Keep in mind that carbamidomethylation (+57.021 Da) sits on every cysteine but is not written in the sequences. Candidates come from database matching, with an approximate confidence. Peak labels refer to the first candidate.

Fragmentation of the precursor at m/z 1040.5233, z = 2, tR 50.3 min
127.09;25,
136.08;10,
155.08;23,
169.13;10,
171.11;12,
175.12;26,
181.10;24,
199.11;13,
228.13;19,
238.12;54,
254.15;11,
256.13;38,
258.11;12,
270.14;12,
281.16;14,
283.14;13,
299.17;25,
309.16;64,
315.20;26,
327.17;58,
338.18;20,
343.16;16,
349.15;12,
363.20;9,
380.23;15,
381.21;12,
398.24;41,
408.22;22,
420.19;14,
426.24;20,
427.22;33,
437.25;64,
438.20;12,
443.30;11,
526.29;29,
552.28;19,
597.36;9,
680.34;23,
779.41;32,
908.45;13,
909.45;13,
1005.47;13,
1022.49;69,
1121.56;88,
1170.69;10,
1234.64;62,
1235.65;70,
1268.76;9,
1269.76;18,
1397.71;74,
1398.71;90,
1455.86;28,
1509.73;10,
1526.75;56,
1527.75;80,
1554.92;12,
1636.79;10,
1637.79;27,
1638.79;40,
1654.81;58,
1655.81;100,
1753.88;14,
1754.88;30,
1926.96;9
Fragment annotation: y1 = 175.12; y2 = 338.18; y3 = 437.25; y4 = 552.28; y5 = 680.34; y6 = 779.41; y7 = 908.45; y8 = 1022.49; y9 = 1121.56; y10 = 1234.64; y11 = 1397.71; y12 = 1526.75; y13 = 1654.81; y14 = 1753.88; b2 = 155.08; b3 = 256.13; b4 = 327.17; b5 = 426.24; y8-NH3 = 1005.47; y12-NH3 = 1509.73; y13-H2O = 1636.79; y13-NH3 = 1637.79; b3-H2O = 238.12; b4-H2O = 309.16; b5-H2O = 408.22; a2 = 127.09; a3 = 228.13; a4 = 299.17; a5 = 398.24; int. AV = 171.11; int. PT-H2O = 181.10; int. PT = 199.11; int. QE = 258.11; int. PTA = 270.14; int. VNE = 343.16; imm. Y = 136.08; y7 13C = 909.45; y10 13C = 1235.65; y11 13C = 1398.71; y12 13C = 1527.75; y13-NH3 13C = 1638.79; y13 13C = 1655.81
First choice: GPTAVQEYIVNEVQDVYR
Confidence: near certain
Formula: C92H142N24O31 | Theoretical neutral mass: 2079.0273 Da | Cleavages seen: 16 of 17 | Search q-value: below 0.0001 | From protein: DNA-directed RNA polymerase subunit beta' (rpoC, A0A2G9IHY2) | Location: 1240-1257 | Protein's organism: Prevotella intermedia
Probable second peptide in the scan: VPTLDVSVVDLTVNLAKPAK (2+, m/z 1040.10): y3 = 315.20; y4 = 443.30; b5 = 526.29; y12 = 1268.76

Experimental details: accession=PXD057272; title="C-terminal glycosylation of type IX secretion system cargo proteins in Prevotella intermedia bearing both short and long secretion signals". Sample: Prevotella intermedia ATCC 25611 = DSM 20706. Conditions of this sample: strain: ATCC 25611; medium: brain-heart infusion and tryptic soy broth with hemin, vitamin K and cysteine; time: 24 h growth. Protein cleavage by trypsin. The instrument in this experiment was Orbitrap Fusion Lumos.